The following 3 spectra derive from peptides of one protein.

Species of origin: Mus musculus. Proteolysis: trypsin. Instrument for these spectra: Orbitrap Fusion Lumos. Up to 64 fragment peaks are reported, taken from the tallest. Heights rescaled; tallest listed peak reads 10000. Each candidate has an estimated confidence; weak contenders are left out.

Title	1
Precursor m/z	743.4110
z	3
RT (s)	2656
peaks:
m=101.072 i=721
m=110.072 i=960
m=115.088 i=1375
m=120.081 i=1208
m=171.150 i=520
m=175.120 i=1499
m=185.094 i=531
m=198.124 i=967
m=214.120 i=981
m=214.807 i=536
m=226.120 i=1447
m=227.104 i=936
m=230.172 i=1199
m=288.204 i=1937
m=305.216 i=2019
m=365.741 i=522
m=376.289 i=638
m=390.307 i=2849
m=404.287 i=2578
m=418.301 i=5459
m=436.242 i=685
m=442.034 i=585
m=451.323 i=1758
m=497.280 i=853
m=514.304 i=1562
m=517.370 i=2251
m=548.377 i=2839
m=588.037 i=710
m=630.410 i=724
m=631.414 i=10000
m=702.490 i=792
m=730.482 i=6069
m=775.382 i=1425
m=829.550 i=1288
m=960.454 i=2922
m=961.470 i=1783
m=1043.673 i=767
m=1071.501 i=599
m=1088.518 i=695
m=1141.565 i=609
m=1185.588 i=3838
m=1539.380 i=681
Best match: [TMTpro]-VLNVVVDPQGQC[Carbamidomethyl]TPEIR [very high, 99%]
Peak assignments: b3+ at 631.414, b4+ at 730.482, y10+ at 1185.588, y8+ at 960.454, b1+ at 404.287, b2+ at 517.370, tag ion at 305.216, y2+ at 288.204, y4+ at 514.304, y1+ at 175.120, internal-PQ at 226.120, y6+ at 775.382, b5+ at 829.550, internal-NV at 214.120, internal-PQ-CO at 198.124, internal-PE at 227.104, y4-NH3+ at 497.280, a4+ at 702.490, imm Q at 101.072, y9+ at 1088.518, a1+ at 376.289, y9-NH3+ at 1071.501

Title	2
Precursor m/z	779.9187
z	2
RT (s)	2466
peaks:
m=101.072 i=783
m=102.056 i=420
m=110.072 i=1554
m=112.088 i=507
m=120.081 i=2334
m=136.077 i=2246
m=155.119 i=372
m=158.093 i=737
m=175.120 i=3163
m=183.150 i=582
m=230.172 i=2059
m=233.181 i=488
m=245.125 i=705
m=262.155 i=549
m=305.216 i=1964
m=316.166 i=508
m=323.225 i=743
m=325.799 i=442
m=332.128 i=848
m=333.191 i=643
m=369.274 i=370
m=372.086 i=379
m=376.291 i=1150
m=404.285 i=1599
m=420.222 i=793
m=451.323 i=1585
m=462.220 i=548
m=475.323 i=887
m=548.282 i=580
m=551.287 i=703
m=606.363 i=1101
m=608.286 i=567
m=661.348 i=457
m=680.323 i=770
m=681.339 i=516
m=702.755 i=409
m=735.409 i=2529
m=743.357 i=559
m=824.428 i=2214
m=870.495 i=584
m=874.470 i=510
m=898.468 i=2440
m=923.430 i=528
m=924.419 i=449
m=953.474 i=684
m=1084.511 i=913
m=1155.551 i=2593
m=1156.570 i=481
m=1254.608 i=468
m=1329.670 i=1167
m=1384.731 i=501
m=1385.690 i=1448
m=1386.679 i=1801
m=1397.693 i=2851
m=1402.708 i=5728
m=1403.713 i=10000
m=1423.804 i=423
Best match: [TMTpro]-VAMEYLQSASR [very high, 99%]
Peak assignments: y1+ at 175.120, y10+ at 1155.551, b4+ at 735.409, b5+ at 898.468, imm Y at 136.077, y7+ at 824.428, tag ion at 305.216, b1+ at 404.285, a1+ at 376.291, b3+ at 606.363, y9+ at 1084.511, b2+ at 475.323, internal-AME at 332.128, y4+ at 420.222, imm Q at 101.072, y1-NH3+ at 158.093, y2-NH3+ at 245.125, y8+ at 953.474, y3+ at 333.191, y5+ at 548.282, y2+ at 262.155, y3-NH3+ at 316.166, imm R-NH3 at 112.088, b10+ at 1384.731, imm E at 102.056

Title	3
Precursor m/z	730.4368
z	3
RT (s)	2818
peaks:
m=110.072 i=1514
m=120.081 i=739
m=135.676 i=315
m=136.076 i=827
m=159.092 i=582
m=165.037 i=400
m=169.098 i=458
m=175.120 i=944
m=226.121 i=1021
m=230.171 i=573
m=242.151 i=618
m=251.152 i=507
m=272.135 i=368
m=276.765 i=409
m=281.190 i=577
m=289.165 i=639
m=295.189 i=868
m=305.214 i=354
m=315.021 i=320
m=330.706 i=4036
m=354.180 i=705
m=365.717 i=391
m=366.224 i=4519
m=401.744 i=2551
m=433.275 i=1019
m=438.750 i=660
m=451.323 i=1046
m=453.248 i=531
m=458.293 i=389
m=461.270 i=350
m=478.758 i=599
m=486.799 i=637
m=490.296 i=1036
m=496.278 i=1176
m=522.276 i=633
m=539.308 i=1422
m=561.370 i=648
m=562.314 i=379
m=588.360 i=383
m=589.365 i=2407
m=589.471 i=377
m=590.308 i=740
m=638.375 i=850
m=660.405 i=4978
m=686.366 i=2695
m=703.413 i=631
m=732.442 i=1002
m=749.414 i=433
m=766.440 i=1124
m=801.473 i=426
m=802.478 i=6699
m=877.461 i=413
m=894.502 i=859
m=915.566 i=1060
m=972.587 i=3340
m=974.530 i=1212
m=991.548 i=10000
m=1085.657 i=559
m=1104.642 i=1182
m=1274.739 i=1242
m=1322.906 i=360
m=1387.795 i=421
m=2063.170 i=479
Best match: [TMTpro]-QGVAAALGLLPQQVHINR [very high, 99%]
Peak assignments: y8+ at 991.548, b6+ at 802.478, b4+ at 660.405, b8+ at 972.587, b3+ at 589.365, imm H at 110.072, y4+ at 539.308, y11+ at 1274.739, y8-NH3+ at 974.530, y9+ at 1104.642, y8++ at 496.278, y6+ at 766.440, b7+ at 915.566, b2+ at 490.296, internal-PQ at 226.121, b1+ at 433.275, y1+ at 175.120, y7+ at 894.502, y5+ at 638.375, internal-PQQVH at 590.308, internal-PQQ at 354.180, a3+ at 561.370, y2+ at 289.165, y4-NH3+ at 522.276, internal-VAA at 242.151, b9+ at 1085.657, internal-PQQV at 453.248, internal-HI at 251.152, y6-NH3+ at 749.414, y7-NH3+ at 877.461, y2-NH3+ at 272.135, tag ion at 305.214

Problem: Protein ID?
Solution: Receptor-type tyrosine-protein phosphatase R (Ptprr, Q62132).

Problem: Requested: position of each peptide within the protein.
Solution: QGVAAALGLLPQQVHINR (137-154), VLNVVVDPQGQCTPEIR (297-313), VAMEYLQSASR (365-375).

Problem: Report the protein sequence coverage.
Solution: 46 of 656 residues, which is 7%.